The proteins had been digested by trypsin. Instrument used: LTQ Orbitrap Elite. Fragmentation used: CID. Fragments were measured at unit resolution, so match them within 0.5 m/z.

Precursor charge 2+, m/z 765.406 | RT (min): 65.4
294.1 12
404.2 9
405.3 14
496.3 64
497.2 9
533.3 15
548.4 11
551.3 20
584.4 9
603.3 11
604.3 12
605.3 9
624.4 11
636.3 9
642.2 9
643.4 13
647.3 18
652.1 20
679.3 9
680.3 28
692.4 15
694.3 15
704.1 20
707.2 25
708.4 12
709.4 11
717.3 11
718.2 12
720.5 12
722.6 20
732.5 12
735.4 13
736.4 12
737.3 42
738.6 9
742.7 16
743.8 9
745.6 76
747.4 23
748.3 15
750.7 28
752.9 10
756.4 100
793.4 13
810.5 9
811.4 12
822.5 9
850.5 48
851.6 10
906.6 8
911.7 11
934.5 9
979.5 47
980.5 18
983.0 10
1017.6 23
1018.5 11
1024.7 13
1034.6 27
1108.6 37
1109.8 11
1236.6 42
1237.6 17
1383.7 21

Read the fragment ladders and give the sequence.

The 2+ precursor at m/z 765.406 corresponds to a neutral mass of 1528.797 Da.

y ions read from the C-terminal end; the starting point is water plus a proton (19.018):
y2 294.1: +275.1 = a gap that could be F + K/Q, or K/Q + M(+15.99)
y4 551.3: +257.2 = a gap that could be A + W, or E + K/Q, or R + T
y5 680.3: +129.0 = E
y6 793.4: +113.1 = L/I
y7 906.6: +113.2 = L/I
y8 1034.6: +128.0 = K/Q
Remaining mass between the last y ion and MH+: 495.2 = a stretch of undetermined residues

b ions, from the N-terminus, starting at a proton (1.007):
b 496.3: +495.3 = a stretch of undetermined residues
b 624.4: +128.1 = K/Q
b 737.3: +112.9 = L/I
b 850.5: +113.2 = L/I
b 979.5: +129.0 = E
b 1108.6: +129.1 = E
b 1236.6: +128.0 = K/Q
b 1383.7: +147.1 = F
Step from the last b ion to MH+ less water: 128.1 = K/Q

What the steps support is {495.3}(K/Q)LLEE(K/Q)F(K/Q); they leave the rest open. Leu and Ile weigh the same, so both are written L.

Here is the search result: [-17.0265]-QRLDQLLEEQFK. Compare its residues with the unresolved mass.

[-17.0265]-QRLD accounts for the 495.3 gap (calc. 495.244).
The whole peptide comes to 1528.789 Da, against 1528.797 measured.

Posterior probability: 99%
Peak labels: y2 at 294.1; y3-18 at 404.2; b4 at 496.3; b4 iso1 at 497.2; y4-18 at 533.3; y4 at 551.3; b5 at 624.4; y5 at 680.3; b6 at 737.3; p-18(2+) at 756.4; y6 at 793.4; b7 at 850.5; b7 iso1 at 851.6; y7 at 906.6; b8 at 979.5; b8 iso1 at 980.5; y8-17 at 1017.6; y8-17 iso1 at 1018.5; y8 at 1034.6; b9 at 1108.6; b10 at 1236.6; b10 iso1 at 1237.6; b11 at 1383.7